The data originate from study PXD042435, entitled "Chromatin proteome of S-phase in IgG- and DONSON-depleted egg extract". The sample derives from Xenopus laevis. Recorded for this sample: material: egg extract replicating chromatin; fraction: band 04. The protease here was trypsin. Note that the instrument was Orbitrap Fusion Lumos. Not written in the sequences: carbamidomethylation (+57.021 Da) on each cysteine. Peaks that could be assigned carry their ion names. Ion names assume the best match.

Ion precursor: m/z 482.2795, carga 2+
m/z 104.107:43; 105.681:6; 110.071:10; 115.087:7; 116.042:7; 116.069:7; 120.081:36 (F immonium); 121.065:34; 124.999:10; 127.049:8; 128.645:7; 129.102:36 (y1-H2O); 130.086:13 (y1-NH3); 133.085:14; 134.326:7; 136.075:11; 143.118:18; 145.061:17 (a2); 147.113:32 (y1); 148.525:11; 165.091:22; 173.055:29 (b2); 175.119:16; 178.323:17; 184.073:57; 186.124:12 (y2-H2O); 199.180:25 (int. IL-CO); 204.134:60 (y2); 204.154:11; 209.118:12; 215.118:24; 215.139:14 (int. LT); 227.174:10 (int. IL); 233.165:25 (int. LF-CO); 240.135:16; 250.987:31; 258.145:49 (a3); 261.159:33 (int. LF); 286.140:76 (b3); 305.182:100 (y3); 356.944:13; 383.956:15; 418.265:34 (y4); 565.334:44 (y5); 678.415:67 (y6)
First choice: DGILFLTGK
Assignment confidence: very strong
Theoretical neutral mass: 962.5437 Da | Intensity explained: 62% | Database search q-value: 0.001 | Residues the ladder does not order: D1-G2